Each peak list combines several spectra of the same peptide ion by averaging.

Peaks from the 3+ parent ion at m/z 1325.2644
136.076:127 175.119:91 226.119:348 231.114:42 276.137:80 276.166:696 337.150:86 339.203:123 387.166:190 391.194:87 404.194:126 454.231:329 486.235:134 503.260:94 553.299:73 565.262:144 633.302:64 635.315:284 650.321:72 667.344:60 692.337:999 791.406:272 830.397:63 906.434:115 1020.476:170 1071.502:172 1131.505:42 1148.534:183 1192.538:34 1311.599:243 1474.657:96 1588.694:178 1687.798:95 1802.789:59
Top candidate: QFQVFSEQNTSSYSAEPQLDVNYYQNDVGPFDTR
Reliability: 0.99
Could also be: none
Calculated monoisotopic mass: 3972.7715 Da; Intensity explained: 89%; Bond coverage: 16 of 33
Labelled peaks:
Imm-Y: 136.076
y1: 175.119
internal PQ: 226.119
b2: 276.137
y2: 276.166
internal PQL: 339.203
b3-17: 387.166
y3: 391.194
b3: 404.194
internal PQLD: 454.231
b4-17: 486.235
b4: 503.260
internal PQLDV: 553.299
b5-17: 633.302
y5: 635.315
internal PQLDVN: 667.344
y6: 692.337
y7: 791.406
y8: 906.434
y9: 1020.476
y10-17: 1131.505
y10: 1148.534
b10-17: 1192.538
y11: 1311.599
y12: 1474.657
y13: 1588.694
y15: 1802.789

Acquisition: Source species: Escherichia coli. How were the ions fragmented? By HCD.